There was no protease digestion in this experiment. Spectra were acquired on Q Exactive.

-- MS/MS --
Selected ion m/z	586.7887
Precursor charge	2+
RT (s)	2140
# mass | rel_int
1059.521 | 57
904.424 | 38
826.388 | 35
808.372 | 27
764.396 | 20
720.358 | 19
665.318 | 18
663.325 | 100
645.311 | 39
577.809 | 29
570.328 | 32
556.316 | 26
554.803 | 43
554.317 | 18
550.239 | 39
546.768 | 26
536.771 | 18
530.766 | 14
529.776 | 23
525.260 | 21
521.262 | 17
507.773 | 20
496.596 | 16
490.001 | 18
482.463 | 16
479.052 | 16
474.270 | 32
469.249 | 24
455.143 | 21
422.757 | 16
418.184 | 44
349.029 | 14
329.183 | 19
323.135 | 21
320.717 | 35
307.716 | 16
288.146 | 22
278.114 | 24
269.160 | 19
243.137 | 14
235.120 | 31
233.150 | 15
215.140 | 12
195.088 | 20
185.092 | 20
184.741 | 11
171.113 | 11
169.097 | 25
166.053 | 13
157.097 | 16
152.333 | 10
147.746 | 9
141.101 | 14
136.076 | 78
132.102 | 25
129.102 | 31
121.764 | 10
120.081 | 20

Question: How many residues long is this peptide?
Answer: Number of residues: 10.

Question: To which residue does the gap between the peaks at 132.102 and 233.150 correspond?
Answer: The two peaks differ by 101.048; this matches threonine (T), residue mass 101.048.

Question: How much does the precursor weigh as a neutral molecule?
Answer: A neutral mass of 1171.563 Da follows from (m/z − 1.00728) × 2.

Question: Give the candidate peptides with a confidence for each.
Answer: HPNSNIYNTL
Estimated confidence: near certain

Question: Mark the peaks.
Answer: 132.10 -> y1, 136.08 -> immonium Y, 215.14 -> y2-H2O, 233.15 -> y2, 235.12 -> b2, 329.18 -> y3-H2O, 418.18 -> b4-H2O, 550.24 -> b5, 645.31 -> b6-H2O, 663.33 -> b6, 720.36 -> y6-NH3, 808.37 -> b7-H2O, 826.39 -> b7

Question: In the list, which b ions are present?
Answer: b2, b5, b6 and b7.

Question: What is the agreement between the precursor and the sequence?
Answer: theoretical_mz=586.7884; error=+0.6 ppm.

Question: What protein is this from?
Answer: E3 ubiquitin-protein ligase UBR4 (UBR4, Q5T4S7), residues 3507 to 3516.

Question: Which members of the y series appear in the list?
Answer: y1 and y2.